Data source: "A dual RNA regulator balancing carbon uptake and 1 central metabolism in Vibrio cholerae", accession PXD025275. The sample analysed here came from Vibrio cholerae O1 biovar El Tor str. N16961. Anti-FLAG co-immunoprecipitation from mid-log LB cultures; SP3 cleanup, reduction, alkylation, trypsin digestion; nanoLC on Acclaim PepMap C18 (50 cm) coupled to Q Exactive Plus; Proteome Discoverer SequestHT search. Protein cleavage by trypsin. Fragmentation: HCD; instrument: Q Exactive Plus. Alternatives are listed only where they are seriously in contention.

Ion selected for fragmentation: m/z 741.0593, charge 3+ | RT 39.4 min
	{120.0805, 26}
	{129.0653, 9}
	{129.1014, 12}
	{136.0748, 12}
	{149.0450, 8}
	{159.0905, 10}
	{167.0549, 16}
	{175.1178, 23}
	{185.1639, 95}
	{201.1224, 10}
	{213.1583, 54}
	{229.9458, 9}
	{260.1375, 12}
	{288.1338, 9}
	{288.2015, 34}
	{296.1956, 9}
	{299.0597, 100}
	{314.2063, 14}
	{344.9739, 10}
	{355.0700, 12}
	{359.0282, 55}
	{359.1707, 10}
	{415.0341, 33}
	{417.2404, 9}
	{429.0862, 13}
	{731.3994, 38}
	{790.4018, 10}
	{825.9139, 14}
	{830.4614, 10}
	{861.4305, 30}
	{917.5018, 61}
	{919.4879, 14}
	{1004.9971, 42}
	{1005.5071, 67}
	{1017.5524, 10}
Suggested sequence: VITWAAEGLQNVSVSQVELR and a sodium ion in place of a proton (+21.982 Da), position not fixed by the fragments (prob. 90%)
Taxon: Vibrio cholerae
Fragment ions:
	{120.0805, 26} unassigned
	{129.0653, 9} unassigned
	{129.1014, 12} unassigned
	{136.0748, 12} unassigned
	{149.0450, 8} unassigned
	{159.0905, 10} immonium W
	{167.0549, 16} unassigned
	{175.1178, 23} y1
	{185.1639, 95} a2
	{201.1224, 10} unassigned
	{213.1583, 54} b2
	{229.9458, 9} unassigned
	{260.1375, 12} int(TW-CO)
	{288.1338, 9} int(TW)
	{288.2015, 34} y2
	{296.1956, 9} b3-H2O
	{299.0597, 100} unassigned
	{314.2063, 14} b3
	{344.9739, 10} unassigned
	{355.0700, 12} unassigned
	{359.0282, 55} unassigned
	{359.1707, 10} int(TWA)
	{415.0341, 33} unassigned
	{417.2404, 9} y3
	{429.0862, 13} unassigned
	{731.3994, 38} y6
	{790.4018, 10} y14²⁺
	{825.9139, 14} y15²⁺
	{830.4614, 10} y7
	{861.4305, 30} y16²⁺
	{917.5018, 61} y8
	{919.4879, 14} unassigned
	{1004.9971, 42} y18²⁺
	{1005.5071, 67} y18²⁺ isotope
	{1017.5524, 10} unassigned